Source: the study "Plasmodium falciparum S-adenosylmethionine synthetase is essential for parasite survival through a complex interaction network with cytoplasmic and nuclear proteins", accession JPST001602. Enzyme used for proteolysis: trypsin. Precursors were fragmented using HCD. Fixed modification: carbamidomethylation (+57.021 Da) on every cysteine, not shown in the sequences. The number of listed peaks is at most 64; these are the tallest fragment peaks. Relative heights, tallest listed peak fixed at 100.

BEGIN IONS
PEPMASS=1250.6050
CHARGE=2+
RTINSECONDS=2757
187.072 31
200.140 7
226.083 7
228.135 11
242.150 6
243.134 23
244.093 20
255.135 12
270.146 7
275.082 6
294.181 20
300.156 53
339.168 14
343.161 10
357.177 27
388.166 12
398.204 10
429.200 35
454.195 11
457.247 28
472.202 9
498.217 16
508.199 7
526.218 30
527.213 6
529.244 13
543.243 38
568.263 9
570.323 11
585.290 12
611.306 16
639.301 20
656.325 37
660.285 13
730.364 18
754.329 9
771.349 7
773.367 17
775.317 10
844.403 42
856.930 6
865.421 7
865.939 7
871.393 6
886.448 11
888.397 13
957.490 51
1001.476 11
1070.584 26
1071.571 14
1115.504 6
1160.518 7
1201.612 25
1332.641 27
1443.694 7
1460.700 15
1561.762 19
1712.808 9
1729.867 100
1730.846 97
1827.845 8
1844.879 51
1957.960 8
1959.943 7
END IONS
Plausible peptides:
1. DALENIDPATQMMILNCIYFK - 99%
Molecular formula: C110H174N26O34S3; Intensity explained: 75%; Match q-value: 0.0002; Residues the ladder does not order: D1-A2, P8-A9, F20-K21
Identified fragments:
187.072 → b2
200.140 → NI-CO internal
226.083 → EN-H2O internal
228.135 → NI internal
243.134 → LE internal
244.093 → EN internal
270.146 → PAT internal
275.082 → NC internal
294.181 → y2
300.156 → b3
339.168 → LEN-H2O internal
343.161 → NID internal
357.177 → LEN internal
388.166 → LNC internal
398.204 → PATQ internal
429.200 → b4
457.247 → y3
472.202 → ENID internal
526.218 → b5-NH3
529.244 → PATQM internal
543.243 → b5
570.323 → y4
639.301 → b6-NH3
656.325 → b6
660.285 → PATQMM internal
730.364 → y5
754.329 → b7-NH3
771.349 → b7
844.403 → y6
865.421 → y14++
957.490 → y7
1070.584 → y8
1201.612 → y9
1332.641 → y10
1443.694 → y11-NH3
1460.700 → y11
1561.762 → y12
1712.808 → y14-NH3
1729.867 → y14
1827.845 → y15-NH3
1844.879 → y15
1957.960 → y16